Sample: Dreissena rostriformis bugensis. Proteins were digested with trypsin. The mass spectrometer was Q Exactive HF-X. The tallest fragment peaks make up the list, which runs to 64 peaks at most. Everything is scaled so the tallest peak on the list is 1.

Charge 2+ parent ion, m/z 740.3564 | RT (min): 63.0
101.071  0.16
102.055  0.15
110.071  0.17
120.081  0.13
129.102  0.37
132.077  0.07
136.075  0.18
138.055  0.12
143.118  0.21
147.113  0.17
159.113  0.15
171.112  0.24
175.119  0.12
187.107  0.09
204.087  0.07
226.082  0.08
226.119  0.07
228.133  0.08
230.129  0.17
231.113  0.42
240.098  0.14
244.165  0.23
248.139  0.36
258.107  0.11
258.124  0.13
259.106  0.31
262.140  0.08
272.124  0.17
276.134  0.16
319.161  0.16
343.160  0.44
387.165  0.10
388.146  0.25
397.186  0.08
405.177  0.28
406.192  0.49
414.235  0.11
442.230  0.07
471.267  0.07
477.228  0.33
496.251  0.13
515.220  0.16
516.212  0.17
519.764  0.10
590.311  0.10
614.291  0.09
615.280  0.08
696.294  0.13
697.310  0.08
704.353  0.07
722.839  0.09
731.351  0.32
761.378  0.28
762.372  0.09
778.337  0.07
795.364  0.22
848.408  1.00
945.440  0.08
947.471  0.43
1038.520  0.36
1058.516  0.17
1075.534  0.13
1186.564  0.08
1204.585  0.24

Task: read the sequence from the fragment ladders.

For the precursor at m/z 740.3564 in charge state 2+, the neutral mass is 1478.698 Da.

y series, read from the C-terminus, beginning at water plus a proton (19.018):
y1 147.113: +128.095 = K
y2 262.140: +115.027 = D
y3 319.161: +57.021 = G
y4 406.192: +87.031 = S
y5 477.228: +71.036 = A
y6 590.311: +113.083 = L/I
y7 704.353: +114.042 = N
y8 761.378: +57.025 = G
y9 848.408: +87.030 = S
y10 947.471: +99.063 = V
y11 1075.534: +128.063 = Q
y12 1204.585: +129.051 = E
What remains between the final y ion and the whole peptide (MH+)? 275.12 = possibly F + Q, or K + M(+15.99)

Take a proton (1.007) as the start and read the b series from the N-terminus:
b2 276.134: +275.127 = possibly F + Q, or K + M(+15.99)
b3 405.177: +129.043 = E

Combined: {275.127}EQVSGNLASGDK. These steps give only the mass of each gap. L is written for L/I.

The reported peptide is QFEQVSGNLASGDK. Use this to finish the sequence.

275.127 Da is QF, whose residues add up to 275.127.
Whole peptide: calculated 1478.700 Da, measured 1478.698.

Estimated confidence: 0.99
Matched peaks:
  147.113 y1
  262.140 y2
  319.161 y3
  406.192 y4
  477.228 y5
  590.311 y6
  704.353 y7
  761.378 y8
  848.408 y9
  947.471 y10
  1075.534 y11
  1204.585 y12
  276.134 b2
  405.177 b3
  129.102 y1-H2O
  1058.516 y11-NH3
  1186.564 y12-H2O
  258.124 b2-H2O
  259.106 b2-NH3
  387.165 b3-H2O
  388.146 b3-NH3
  515.220 b4-H2O
  516.212 b4-NH3
  614.291 b5-H2O
  615.280 b5-NH3
  101.071 a1
  248.139 a2
  731.351 precursor-H2O^2
  159.113 int. VS-CO
  187.107 int. VS
  228.133 int. QV
  240.098 int. EQ-H2O
  258.107 int. EQ
  102.055 Imm-E
  120.081 Imm-F